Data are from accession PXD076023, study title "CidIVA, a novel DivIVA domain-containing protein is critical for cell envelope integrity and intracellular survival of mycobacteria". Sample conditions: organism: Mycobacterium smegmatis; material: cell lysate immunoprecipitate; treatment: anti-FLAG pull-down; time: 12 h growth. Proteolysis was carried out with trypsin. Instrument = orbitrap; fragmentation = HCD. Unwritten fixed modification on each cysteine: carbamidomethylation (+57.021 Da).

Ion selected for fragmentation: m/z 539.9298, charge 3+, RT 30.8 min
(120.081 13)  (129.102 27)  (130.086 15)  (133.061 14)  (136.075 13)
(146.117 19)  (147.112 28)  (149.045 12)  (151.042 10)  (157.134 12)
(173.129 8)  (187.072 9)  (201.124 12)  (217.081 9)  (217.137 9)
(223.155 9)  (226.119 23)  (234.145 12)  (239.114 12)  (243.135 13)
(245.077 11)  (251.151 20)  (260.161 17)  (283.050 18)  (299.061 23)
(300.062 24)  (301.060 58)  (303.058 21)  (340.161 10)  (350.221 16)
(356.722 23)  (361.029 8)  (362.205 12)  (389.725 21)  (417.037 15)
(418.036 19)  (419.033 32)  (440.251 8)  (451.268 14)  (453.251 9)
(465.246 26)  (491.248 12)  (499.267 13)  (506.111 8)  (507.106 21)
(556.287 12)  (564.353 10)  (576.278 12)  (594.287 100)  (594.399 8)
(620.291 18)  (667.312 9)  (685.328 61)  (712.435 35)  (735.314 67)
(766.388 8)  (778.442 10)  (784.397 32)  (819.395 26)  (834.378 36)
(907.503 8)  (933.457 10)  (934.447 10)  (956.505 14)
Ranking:
- HTIFGEVVDEESQK | 0.99
Calculated mass: 1616.7682 Da; Precursor error: -0.4 ppm; Share of listed intensity explained: 31%; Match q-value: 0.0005; Observed mass: 1616.768 Da; Stretches of unproven order: H1-T2, I3-F4, S12-Q13
Peak annotations: 735.314 = y_6; 685.328 = b_6; 834.378 = y_7; 784.397 = b_7; 147.112 = y_1; 129.102 = y_1-18; 620.291 = y_5; 130.086 = y_1-17; 120.081 = imm. F; 499.267 = b_4; 362.205 = y_3; 556.287 = b_5; 491.248 = y_4; 239.114 = b_2; 933.457 = y_8; 667.312 = b_6-18; 766.388 = b_7-18